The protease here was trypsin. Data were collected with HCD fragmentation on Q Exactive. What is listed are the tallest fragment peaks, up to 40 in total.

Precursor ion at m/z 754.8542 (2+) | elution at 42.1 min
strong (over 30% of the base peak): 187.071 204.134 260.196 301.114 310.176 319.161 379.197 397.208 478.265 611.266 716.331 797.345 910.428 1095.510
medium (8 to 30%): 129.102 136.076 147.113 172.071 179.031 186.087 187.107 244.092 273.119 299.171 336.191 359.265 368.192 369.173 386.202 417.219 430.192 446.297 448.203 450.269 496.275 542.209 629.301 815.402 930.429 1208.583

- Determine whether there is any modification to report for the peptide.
  No, none.

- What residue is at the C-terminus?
  Lysine (K)

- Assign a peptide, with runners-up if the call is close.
  * GGGELGQLWYEDGK	99%

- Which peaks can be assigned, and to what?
  147.11 y1, 204.13 y2, 319.16 y3, 448.20 y4, 611.27 y5, 797.35 y6, 910.43 y7, 1095.51 y9, 1208.58 y10, 172.07 b3, 301.11 b4, 129.10 y1-H2O, 187.11 y2-NH3, 430.19 y4-H2O, 273.12 a4, 244.09 int GGE, 299.17 int LGQ, 136.08 imm(Y)

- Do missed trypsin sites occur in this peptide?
  None were missed.

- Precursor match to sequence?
  The m/z should be 754.8544 in theory, so the error is -0.3 ppm.

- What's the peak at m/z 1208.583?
  The peak at m/z 1208.583 belongs to y10, i.e. the last 10 residues (LGQLWYEDGK), charge 1+.

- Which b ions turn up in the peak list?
  b3 and b4.